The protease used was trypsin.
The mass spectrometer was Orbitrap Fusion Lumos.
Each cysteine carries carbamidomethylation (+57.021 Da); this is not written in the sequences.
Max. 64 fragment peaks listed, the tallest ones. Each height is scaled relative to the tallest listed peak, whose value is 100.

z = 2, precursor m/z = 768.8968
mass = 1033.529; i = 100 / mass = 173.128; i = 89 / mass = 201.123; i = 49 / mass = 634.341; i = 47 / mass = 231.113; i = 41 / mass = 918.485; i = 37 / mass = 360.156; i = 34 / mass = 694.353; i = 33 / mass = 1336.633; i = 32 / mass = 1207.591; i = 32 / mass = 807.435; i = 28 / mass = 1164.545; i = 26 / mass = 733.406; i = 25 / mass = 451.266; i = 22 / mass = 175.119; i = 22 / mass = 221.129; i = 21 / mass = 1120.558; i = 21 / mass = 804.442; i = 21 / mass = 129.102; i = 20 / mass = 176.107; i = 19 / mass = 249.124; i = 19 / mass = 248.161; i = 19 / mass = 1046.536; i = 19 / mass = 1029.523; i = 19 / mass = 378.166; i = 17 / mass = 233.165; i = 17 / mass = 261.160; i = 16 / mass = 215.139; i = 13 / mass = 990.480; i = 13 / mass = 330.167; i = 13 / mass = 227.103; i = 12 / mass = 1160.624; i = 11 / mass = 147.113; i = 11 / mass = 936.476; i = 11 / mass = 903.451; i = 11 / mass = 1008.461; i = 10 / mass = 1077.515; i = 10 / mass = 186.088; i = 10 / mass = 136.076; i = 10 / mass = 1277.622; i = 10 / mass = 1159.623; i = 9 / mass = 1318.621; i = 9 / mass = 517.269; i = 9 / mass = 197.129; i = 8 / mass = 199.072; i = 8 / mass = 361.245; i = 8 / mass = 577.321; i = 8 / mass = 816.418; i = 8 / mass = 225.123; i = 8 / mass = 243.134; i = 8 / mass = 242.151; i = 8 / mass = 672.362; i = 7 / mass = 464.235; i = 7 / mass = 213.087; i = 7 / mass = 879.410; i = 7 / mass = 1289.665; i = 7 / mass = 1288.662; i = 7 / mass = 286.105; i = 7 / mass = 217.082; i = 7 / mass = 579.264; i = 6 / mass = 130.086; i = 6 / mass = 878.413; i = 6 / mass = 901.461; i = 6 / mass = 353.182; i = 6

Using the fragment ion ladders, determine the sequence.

The 2+ precursor ion, m/z 768.8968, has neutral mass 1535.779 Da.

y series | from C-terminus | start H2O + H+ (19.018):
y1 147.113: +128.095 = K
y2 248.161: +101.048 = T
y3 361.245: +113.084 = L/I
y5 577.321: +216.076 = possibly D + T, or E + S
y6 634.341: +57.020 = G
y7 733.406: +99.065 = V
y8 804.442: +71.036 = A
y9 918.485: +114.043 = N
y10 1046.536: +128.051 = Q
y11 1159.623: +113.087 = L/I
y12 1288.662: +129.039 = E
Delta (MH+ - last y): 248.12 = possibly F + T

b ladder (N-terminus first), start = proton (1.007):
b2 249.124: +248.117 = possibly F + T
b3 378.166: +129.042 = E
b ion 903.451: +525.285 = a stretch that the mass alone does not identify

Result: [gap 248.117]ELQNAVG[gap 216.076]LTK, incomplete where a mass is shown. L = Leu or Ile.

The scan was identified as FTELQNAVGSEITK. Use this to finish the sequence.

FT weighs 248.116, for the gap of 248.117.
SE weighs 216.075, for the gap of 216.076.
Total: 1535.783 Da calculated, 1535.779 Da from the precursor.

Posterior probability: 0.99
Marked peaks:
- 147.113: y1
- 248.161: y2
- 361.245: y3
- 577.321: y5
- 634.341: y6
- 733.406: y7
- 804.442: y8
- 918.485: y9
- 1046.536: y10
- 1159.623: y11
- 1288.662: y12
- 249.124: b2
- 378.166: b3
- 903.451: b8
- 129.102: y1-H2O
- 130.086: y1-NH3
- 901.461: y9-NH3
- 1029.523: y10-NH3
- 231.113: b2-H2O
- 360.156: b3-H2O
- 221.129: a2
- 330.167: int(SEI)
- 1160.624: y11 13C
- 1289.665: y12 13C